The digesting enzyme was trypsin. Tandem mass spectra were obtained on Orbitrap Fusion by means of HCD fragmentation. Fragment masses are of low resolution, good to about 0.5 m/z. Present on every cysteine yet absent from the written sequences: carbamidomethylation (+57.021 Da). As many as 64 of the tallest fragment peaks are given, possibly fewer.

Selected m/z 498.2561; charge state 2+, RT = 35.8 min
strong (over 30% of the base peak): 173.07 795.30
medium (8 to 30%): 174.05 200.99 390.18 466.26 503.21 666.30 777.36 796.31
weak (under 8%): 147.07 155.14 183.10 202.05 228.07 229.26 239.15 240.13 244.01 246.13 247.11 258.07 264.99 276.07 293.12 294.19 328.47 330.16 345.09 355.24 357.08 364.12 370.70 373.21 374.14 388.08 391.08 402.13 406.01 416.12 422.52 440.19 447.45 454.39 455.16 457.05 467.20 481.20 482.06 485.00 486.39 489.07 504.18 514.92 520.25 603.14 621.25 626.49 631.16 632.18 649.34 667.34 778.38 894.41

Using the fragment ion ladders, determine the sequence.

Precursor (2+) at m/z 498.2561: neutral mass 994.498 Da.

y series | from C-terminus | start H2O + H+ (19.018):
y1 147.07: +128.05 = K/Q
y2 276.07: +129.00 = E
y3 390.18: +114.11 = N
y4 503.21: +113.03 = L/I
y5 666.30: +163.09 = Y
y6 795.30: +129.00 = E
y7 894.41: +99.11 = V
Final y -> MH+: 101.09 = T

b series, N-terminal end first, starting from the mass of a proton (1.007):
b2 200.99: +199.98 = a mass that would fit A + E, or L/I + S, or T + V
b3 330.16: +129.17 = E

With a calculated mass of 994.497 Da, TVEYLNEK is the matched peptide. The ladders do not distinguish L from I or K from Q.

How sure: secure
Ions assigned:
147.07: y1
173.07: a2
200.99: b2
258.07: y2-18
276.07: y2
330.16: b3
373.21: y3-17
374.14: y3-17 isotope
390.18: y3
391.08: y3 isotope
503.21: y4
504.18: y4 isotope
649.34: y5-17
666.30: y5
667.34: y5 isotope
777.36: y6-18
795.30: y6
796.31: y6 isotope
894.41: y7